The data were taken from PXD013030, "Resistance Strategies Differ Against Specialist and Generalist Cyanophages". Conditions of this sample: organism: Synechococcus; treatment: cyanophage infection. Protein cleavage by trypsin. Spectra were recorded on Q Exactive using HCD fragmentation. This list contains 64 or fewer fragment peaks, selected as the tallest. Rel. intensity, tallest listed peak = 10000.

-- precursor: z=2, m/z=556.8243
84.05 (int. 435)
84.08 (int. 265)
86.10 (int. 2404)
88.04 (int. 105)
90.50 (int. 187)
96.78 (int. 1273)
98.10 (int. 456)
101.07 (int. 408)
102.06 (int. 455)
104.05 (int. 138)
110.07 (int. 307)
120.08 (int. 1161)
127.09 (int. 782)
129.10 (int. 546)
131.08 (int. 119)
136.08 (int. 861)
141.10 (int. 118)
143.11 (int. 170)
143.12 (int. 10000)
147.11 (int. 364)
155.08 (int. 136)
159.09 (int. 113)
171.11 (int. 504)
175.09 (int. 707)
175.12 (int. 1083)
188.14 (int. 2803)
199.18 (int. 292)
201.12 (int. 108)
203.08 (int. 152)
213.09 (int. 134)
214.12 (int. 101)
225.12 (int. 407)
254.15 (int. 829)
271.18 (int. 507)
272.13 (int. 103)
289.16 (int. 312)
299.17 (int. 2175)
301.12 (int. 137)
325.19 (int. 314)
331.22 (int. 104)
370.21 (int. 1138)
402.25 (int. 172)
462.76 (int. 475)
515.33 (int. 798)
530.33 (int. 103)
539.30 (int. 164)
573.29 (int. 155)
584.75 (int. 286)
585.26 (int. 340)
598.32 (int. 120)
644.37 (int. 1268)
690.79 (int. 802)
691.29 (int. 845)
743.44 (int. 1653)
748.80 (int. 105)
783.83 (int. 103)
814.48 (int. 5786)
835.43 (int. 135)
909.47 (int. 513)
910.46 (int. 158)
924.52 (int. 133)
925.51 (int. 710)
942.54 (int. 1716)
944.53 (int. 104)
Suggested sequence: [Carbamidomethyl]-IQAVELINR (confidence 0.85)
Modified residues: carbamidomethylation on the N-terminus
Formula: C48H85N15O15
Bonds covered: 8 of 8
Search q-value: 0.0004
Measured neutral mass: 1111.634 Da
Order not fixed by the main ion series: none
Marked peaks: 84.05 = immonium E-H2O; 86.10 = immonium L/I; 101.07 = immonium Q; 102.06 = immonium E; 143.12 = a1; 171.11 = b1; 175.12 = y1; 271.18 = a2; 272.13 = y2-NH3; 289.16 = y2; 299.17 = b2; 370.21 = b3; 402.25 = y3; 462.76 = y8-H2O^2; 515.33 = y4; 598.32 = b5; 644.37 = y5; 743.44 = y6; 814.48 = y7; 924.52 = y8-H2O; 925.51 = y8-NH3; 942.54 = y8